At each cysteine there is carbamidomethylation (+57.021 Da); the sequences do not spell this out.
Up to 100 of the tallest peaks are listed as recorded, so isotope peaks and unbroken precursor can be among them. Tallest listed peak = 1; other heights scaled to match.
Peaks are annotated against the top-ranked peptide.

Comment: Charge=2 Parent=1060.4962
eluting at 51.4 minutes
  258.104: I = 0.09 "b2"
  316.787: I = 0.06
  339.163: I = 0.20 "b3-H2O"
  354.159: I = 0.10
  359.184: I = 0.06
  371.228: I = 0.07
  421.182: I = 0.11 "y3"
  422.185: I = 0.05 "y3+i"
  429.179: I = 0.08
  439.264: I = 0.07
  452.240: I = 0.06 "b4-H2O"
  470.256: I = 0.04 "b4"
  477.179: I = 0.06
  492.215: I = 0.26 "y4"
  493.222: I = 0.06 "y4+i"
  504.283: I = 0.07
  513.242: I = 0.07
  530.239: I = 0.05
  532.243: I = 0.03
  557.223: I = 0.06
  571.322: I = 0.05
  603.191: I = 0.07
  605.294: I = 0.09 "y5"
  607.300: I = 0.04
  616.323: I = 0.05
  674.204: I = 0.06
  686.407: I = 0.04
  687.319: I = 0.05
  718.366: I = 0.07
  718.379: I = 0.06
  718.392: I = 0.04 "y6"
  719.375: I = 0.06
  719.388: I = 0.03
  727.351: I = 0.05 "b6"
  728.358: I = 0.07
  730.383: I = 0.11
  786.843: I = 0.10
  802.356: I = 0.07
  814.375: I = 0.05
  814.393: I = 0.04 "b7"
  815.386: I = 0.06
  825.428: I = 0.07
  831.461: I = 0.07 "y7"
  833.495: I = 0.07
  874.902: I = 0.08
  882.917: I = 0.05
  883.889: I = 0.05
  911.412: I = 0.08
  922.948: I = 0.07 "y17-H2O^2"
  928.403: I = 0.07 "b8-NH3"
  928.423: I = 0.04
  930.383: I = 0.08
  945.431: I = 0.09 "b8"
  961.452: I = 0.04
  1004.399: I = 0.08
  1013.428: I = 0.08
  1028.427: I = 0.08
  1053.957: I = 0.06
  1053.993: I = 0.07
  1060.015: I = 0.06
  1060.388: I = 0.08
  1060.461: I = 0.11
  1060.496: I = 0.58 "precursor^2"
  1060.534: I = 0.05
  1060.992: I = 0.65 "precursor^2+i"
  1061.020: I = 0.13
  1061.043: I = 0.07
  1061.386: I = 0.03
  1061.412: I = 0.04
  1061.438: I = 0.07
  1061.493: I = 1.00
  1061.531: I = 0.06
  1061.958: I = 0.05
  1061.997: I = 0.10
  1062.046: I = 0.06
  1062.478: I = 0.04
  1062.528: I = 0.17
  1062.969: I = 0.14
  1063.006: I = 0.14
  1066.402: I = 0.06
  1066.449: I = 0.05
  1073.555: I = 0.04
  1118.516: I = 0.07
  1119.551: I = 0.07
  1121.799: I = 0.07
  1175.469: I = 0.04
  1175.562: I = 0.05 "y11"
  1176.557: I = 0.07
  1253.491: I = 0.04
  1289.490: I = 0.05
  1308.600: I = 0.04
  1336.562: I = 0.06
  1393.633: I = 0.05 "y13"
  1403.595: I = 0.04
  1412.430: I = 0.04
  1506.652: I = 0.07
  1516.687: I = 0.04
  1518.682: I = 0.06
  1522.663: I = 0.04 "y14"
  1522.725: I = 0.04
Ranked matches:
  EQVLQESMGGDDILLACNK, near certain
Modified residues: only the fixed ones | Elemental formula: C87H146N24O33S2 | Matched intensity: 31% | Cleavages seen: 11 of 18 | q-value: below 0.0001 | Precursor neutral mass: 2118.978 Da | Residues the ladder does not order: E1-Q2, V3-L4, G9-D12, C17-K19

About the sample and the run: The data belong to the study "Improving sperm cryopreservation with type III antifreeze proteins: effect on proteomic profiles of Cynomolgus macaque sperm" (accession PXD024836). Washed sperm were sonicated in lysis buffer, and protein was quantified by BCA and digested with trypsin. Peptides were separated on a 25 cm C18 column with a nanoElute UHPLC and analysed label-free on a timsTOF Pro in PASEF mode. Digestion enzyme: trypsin. The instrument was timsTOF Pro.